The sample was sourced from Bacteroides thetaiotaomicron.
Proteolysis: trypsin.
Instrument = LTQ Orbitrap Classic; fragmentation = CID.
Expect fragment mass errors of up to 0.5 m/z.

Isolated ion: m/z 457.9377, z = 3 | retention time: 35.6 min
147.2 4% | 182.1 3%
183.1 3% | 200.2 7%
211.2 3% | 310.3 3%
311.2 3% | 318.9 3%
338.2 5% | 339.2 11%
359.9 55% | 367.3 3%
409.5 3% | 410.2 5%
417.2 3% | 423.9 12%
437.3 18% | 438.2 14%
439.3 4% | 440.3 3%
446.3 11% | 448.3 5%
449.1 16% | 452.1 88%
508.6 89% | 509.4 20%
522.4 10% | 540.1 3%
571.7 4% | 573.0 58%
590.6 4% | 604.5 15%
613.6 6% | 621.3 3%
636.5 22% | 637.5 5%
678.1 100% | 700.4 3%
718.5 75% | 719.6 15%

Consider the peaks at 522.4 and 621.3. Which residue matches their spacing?
Subtraction gives 98.9, which matches the residue mass of valine (V) (99.1).

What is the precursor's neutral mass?
1370.791 Da, i.e. (m/z − 1.00728) × 3.

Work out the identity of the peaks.
y1 +K	147.2
y4 +FVE	522.4
y5 +V	621.3
y6 +P	718.5
y6²⁺	359.9
y7²⁺ +K	423.9
y9²⁺ +VA	508.6
y11²⁺ +GA	573.0
y6-H2O	700.4
b2-NH3	211.2
b4-H2O	338.2
b4-NH3	339.2
b5-H2O	437.3
b7-H2O	636.5
a2	200.2
b12-H2O²⁺ or y5-NH3	604.5
precursor-H2O³⁺	452.1
b7-H2O isotope	637.5
y6 isotope	719.6

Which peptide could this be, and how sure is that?
- QVGAVAKPVFVEK, 99%